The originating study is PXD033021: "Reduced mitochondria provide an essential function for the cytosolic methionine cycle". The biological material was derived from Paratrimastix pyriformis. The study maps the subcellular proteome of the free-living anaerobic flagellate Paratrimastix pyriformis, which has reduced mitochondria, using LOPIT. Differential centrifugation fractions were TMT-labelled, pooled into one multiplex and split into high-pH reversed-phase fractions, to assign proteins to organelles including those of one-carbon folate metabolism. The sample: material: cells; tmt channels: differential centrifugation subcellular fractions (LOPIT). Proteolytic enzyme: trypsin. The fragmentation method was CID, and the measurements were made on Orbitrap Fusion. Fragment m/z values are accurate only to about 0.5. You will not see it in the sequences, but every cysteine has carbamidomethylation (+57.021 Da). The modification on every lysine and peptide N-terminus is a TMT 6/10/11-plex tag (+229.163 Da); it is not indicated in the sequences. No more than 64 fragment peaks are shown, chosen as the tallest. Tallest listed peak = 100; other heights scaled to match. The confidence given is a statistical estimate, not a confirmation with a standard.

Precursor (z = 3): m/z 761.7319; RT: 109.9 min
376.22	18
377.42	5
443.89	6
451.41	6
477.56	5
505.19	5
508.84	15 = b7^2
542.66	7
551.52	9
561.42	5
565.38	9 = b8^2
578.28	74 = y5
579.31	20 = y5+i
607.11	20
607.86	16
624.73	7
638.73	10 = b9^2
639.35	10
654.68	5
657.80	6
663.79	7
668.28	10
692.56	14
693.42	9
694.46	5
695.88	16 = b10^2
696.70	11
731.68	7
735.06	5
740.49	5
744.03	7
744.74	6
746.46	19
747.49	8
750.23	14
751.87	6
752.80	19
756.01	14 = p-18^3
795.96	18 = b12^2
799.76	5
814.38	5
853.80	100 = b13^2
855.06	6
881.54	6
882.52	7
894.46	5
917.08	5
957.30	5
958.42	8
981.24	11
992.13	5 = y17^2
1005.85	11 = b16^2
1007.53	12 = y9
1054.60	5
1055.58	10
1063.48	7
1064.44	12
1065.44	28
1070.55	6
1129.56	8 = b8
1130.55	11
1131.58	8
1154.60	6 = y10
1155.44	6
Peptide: AYRPLVSIFNEADGSCVR 0.99
Formula: C97[13C]4H160N27[15N]O30S
Calculated monoisotopic mass: 2282.1680 Da
Matched intensity: 42%
Bonds covered: 8 of 17
Precursor neutral mass: 2282.174 Da
Specificity: one end was not made by the enzyme
Residues whose order the peaks leave open: Y2-S7, E11-A12, G14-C16, V17-R18